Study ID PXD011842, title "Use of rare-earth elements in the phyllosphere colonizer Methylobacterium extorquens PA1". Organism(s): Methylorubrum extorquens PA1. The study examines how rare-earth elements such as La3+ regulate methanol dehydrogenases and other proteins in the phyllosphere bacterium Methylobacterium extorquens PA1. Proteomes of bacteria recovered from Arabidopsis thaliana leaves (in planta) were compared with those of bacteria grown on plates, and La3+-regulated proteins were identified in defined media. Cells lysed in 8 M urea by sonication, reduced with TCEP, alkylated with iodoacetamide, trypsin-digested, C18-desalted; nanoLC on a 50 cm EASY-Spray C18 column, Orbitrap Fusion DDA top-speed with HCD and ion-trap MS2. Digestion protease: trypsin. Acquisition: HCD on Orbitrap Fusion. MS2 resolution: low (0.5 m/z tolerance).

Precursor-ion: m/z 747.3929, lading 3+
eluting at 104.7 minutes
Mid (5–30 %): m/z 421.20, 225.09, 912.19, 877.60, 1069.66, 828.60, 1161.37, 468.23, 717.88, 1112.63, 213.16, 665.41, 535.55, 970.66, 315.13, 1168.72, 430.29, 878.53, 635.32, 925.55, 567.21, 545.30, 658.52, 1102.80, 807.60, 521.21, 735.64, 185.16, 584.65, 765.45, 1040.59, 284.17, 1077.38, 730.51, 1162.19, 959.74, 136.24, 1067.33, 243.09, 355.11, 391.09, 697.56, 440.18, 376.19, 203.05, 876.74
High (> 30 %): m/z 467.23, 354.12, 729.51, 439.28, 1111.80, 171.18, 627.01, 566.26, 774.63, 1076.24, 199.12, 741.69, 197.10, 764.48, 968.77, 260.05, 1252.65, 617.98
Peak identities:
- b2-H2O, 185.16
- b2, 203.05
- y2 or b3, 260.05
- b4, 391.09
- y4, 430.29
- y5, 545.30
- y6, 658.52
- y7, 729.51
- y7 13C, 730.51
- parent-H2O(3+), 741.69
- y8, 828.60
- y18(2+), 925.55
- b12, 1168.72
Peptide: MAGMPVGPLSLNDEVALDLGLK [probable, 90%]
Modified residues: none
Precursor mass error: -1.1 ppm
Backbone bonds with an ion: 8 of 21
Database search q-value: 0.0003
Precursor neutral mass: 2239.157 Da
Order not shown by the fragments: M1-A2, G3-M4, P5-N12, D13-E14, L19-K22